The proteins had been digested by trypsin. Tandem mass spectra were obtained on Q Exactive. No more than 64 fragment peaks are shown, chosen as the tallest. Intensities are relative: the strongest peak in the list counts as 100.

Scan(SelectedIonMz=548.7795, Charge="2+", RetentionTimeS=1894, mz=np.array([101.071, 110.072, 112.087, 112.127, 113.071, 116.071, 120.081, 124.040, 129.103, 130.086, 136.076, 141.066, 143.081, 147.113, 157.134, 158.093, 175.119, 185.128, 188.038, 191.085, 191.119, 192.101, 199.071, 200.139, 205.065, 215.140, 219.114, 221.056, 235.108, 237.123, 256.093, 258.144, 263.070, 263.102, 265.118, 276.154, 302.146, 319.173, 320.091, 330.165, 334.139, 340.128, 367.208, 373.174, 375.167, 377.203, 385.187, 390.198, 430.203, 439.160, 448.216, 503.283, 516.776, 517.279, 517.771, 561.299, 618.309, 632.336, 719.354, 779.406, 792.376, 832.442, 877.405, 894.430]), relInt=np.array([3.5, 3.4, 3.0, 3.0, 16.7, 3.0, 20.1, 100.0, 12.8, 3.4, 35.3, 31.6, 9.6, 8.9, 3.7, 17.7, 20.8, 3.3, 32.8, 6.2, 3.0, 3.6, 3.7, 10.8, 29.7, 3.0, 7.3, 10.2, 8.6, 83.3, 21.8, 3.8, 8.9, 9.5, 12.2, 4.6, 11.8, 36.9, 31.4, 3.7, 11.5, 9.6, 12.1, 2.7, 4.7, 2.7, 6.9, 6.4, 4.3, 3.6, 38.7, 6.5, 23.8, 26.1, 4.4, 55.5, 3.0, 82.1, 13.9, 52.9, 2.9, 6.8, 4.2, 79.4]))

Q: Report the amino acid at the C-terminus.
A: K (lysine).

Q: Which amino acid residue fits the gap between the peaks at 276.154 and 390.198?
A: The gap is 114.044, which matches asparagine (N), residue mass 114.043.

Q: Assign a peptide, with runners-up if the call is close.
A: TYITDINEK
ID confidence: firm, 99%
Also possible: none found

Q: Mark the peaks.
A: y1-H2O (129.103), y1-NH3 (130.086), immonium Y (136.076), y1 (147.113), a2 (237.123), y2-H2O (258.144), b2 (265.118), y2 (276.154), y3-NH3 (373.174), y3 (390.198), y4 (503.283), y5 (618.309), y6 (719.354), y7 (832.442)
Probable second peptide in the scan: GM(ox)DFAIESGR, charge 2, m/z 549.75; its peaks: y1 (175.119), b2 (205.065), y3 (319.173), b3 (320.091), y4 (448.216), y5 (561.299), y6 (632.336), y7 (779.406), y8 (894.430)